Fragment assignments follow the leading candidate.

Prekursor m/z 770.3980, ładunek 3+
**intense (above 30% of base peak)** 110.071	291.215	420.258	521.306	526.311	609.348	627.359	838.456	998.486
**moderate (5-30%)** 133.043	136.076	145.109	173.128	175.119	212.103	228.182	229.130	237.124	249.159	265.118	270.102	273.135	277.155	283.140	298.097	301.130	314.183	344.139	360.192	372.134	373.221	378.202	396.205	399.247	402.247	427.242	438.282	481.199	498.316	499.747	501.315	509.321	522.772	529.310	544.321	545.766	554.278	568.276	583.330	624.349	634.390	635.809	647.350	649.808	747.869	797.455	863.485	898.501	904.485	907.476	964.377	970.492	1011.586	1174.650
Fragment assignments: 291.22: y1, 420.26: y2, 521.31: y3, 634.39: y4, 797.46: y5, 898.50: y6, 1011.59: y7, 1174.65: y8, 427.24: b3, 526.31: b4, 627.36: b5, 838.46: b7, 998.49: b8, 568.28: b9++, 649.81: b10++, 402.25: y2-H2O, 647.35: y9-H2O++, 609.35: b5-H2O, 747.87: b12-H2O++, 399.25: a3, 498.32: a4, 970.49: a8, 212.10: internal-PN, 237.12: internal-TY-CO, 249.16: internal-YL-CO, 265.12: internal-TY, 270.10: internal-C(cam)H-CO, 273.14: internal-HY-CO, 277.16: internal-YL, 298.10: internal-C(cam)H, 301.13: internal-HY, 360.19: internal-YLT-H2O, 372.13: internal-PNC(cam), 378.20: internal-YLT, 110.07: imm. H, 133.04: imm. C(cam), 136.08: imm. Y, 145.11: tag ion
Best hit: (itraq4)-PGQVTPNC(cam)HYLTYITEK(itraq4) (99%)
PTMs: an iTRAQ 4-plex tag on the N-terminus, carbamidomethylation on C8 and an iTRAQ 4-plex tag on K17
Calculated mass: 2308.1765 Da
Precursor mass error: -1.9 ppm
Bond coverage: 13 of 16
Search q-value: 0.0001
Order not fixed by the main ion series: P1-Q3, P6-N7

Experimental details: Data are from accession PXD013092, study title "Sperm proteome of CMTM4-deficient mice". This sample is of Mus musculus origin. Conditions of this sample: material: sperm; itraq mix: Cmtm4 knockout and wild type. Digestion protease: trypsin. Tandem mass spectra were obtained on Q Exactive.